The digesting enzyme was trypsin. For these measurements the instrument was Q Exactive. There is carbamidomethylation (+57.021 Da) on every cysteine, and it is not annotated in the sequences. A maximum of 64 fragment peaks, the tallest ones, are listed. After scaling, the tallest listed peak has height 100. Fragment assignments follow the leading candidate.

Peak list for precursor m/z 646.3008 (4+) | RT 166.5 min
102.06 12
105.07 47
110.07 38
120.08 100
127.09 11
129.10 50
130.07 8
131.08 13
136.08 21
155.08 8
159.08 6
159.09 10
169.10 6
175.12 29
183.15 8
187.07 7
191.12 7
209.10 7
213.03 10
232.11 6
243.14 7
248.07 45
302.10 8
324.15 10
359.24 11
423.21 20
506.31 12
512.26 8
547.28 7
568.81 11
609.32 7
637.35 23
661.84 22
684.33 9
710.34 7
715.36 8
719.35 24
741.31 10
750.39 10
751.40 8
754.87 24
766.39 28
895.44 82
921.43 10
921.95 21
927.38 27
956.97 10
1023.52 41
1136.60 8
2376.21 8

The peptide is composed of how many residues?
Residues: 22.

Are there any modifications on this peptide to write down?
None to report.

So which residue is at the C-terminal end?
Arginine [R].

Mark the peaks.
Imm-E 102.06 | Imm-H 110.07 | Imm-F 120.08 | int(AD-CO) 159.08 | Imm-W 159.09 | y1 175.12 | int(AD) 187.07 | int(HA) 209.10 | b2 248.07 | int(DGE) 302.10 | int(WH) 324.15 | y3 359.24 | int(VWH) 423.21 | y4 506.31 | y8^2 512.26 | y9^2 568.81 | y5 637.35 | y11^2 661.84 | y12-H2O^2 710.34 | y12^2 719.35 | b6 741.31 | y13^2 754.87 | y6 766.39 | y7 895.44 | y16^2 921.43 | b8 927.38 | y17^2 956.97 | y8 1023.52 | y9 1136.60

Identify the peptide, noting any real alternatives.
{"SCVWHAADFADGELKEEMFAIR": "firm, 99%"}

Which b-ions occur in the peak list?
b2, b6 and b8.

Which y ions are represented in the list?
y1, y3, y4, y5, y6, y7, y8, y9, y11, y12, y13, y16 and y17.

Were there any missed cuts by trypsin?
1 skipped, after K15.

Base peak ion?
At m/z 120.08 the ion is Imm-F, which denotes the immonium ion of phenylalanine.